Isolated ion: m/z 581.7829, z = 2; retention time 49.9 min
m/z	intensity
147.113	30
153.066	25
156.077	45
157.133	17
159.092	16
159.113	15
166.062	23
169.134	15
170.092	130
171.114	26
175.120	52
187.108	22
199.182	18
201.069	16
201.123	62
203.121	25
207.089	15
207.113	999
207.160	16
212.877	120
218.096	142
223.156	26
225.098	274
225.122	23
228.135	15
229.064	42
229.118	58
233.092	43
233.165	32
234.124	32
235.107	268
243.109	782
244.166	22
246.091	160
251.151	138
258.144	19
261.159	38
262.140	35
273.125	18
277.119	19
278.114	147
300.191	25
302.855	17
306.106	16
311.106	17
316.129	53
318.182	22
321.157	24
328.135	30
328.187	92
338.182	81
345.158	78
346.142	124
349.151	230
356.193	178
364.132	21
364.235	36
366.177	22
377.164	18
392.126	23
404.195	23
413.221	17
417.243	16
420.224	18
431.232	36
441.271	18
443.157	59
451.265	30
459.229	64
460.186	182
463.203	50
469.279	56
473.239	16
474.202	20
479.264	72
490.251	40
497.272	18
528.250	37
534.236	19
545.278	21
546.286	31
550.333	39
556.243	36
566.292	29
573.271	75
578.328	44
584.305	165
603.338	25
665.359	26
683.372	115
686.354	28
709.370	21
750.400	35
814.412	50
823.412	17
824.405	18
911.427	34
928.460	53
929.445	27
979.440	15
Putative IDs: {"AYNMVDIIHS": "near certain"}
Modified residues: none; Theoretical neutral mass: 1161.5488 Da; Mass error: +2.1 ppm; Share of listed intensity explained: 71%; Backbone bonds with an ion: 7 of 9; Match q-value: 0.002; Neutral mass: 1161.551 Da; Cleavage: one end was not made by the enzyme; Residues the ladder does not order: A1-Y2, H9-S10
What each peak is:
a2: 207.113
y2: 243.109
y2-H2O: 225.098
b2: 235.107
b3: 349.151
internal NMVD: 460.186
y3: 356.193
y5: 584.305
internal NM: 246.091
internal YN: 278.114
internal NM-CO: 218.096
internal IH: 251.151
internal MVD: 346.142
y6: 683.372
internal VDI: 328.187
y3-H2O: 338.182
internal NMV: 345.158
precursor-NH3²⁺: 573.271
internal DIIH: 479.264
internal MVDI: 459.229
internal DI-CO: 201.123
internal DI: 229.118
y4: 469.279
y8: 928.460
y7: 814.412
internal IIH: 364.235
y8-NH3: 911.427
y4-H2O: 451.265
y5-H2O: 566.292
y6-H2O: 665.359
internal IH-CO: 223.156
a3: 321.157
internal VDII: 441.271

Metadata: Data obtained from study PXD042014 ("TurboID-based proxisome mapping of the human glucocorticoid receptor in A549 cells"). Sample: Homo sapiens. Experimental condition: strain: A549; material: cells; extract: streptavidin pull-down of biotinylated proteins. Peptides were produced with trypsin as the protease. The fragmentation method was HCD, and the measurements were made on Q Exactive HF.